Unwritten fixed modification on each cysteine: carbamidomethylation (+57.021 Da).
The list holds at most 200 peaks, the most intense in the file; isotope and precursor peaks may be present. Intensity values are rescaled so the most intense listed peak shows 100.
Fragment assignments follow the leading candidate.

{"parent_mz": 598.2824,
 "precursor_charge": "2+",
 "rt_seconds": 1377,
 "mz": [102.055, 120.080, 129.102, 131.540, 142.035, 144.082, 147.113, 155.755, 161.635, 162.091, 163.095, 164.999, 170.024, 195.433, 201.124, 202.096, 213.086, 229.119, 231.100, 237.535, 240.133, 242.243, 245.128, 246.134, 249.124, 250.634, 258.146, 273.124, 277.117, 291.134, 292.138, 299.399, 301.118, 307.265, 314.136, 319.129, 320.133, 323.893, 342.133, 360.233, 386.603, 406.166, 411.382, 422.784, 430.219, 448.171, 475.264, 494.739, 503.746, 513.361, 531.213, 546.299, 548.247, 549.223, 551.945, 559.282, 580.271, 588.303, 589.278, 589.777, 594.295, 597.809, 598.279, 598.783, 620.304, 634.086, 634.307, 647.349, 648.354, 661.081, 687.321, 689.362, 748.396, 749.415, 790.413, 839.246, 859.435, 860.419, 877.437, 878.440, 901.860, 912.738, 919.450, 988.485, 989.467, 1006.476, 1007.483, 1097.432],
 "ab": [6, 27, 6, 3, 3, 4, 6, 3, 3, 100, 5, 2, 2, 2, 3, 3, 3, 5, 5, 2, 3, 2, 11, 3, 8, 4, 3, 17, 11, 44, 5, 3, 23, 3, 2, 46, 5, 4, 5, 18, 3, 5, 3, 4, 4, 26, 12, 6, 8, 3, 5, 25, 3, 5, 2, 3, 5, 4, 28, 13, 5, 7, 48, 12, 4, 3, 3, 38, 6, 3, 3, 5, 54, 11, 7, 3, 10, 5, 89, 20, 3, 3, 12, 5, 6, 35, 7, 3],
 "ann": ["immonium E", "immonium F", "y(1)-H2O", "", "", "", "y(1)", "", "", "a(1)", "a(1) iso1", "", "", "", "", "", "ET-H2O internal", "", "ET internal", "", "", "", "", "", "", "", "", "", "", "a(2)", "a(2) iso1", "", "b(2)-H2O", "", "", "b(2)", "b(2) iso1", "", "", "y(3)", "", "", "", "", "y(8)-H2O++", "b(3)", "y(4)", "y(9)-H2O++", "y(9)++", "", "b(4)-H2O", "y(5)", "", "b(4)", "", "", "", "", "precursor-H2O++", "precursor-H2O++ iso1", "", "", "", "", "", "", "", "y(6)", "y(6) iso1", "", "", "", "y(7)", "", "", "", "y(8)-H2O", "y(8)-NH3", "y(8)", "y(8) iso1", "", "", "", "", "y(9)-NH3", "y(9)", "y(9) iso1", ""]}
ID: (+42.01)-FEETTADGRK (prob. 99%)
Mods: acetylation on the N-terminus
Elemental formula: C50H78N14O20
Share of listed intensity explained: 71%
Backbone bonds with an ion: 8 of 9
Neutral mass: 1194.550 Da
Residues whose order the peaks leave open: G8-R9

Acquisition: The analysed material came from Homo sapiens. Cleavage enzyme: trypsin. For these spectra the fragmentation method was HCD.